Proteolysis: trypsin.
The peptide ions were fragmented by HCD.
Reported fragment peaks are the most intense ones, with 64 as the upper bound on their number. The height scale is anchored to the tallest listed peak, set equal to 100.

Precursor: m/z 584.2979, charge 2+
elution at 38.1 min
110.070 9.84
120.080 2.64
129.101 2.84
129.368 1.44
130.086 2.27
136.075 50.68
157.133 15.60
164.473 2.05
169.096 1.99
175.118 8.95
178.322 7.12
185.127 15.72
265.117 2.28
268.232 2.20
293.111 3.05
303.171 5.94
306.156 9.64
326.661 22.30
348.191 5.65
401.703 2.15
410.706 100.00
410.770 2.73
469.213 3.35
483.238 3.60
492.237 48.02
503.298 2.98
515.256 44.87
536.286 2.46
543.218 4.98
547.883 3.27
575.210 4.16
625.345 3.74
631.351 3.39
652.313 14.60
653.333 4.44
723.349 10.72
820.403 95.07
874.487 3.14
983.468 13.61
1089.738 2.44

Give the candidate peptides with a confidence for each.
ALYPAHPAGDR (very strong, 99%)

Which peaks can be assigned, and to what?
ion	m/z
y8 2+	410.706
y8	820.403
immonium Y	136.075
y9 2+	492.237
y5	515.256
y6 2+	326.661
b2	185.127
a2	157.133
y6	652.313
y9	983.468
y7	723.349
immonium H	110.070
internal PAH	306.156
y1	175.118
b3	348.191
b6	653.333
a6	625.345
y8-H2O 2+	401.703
internal PA	169.096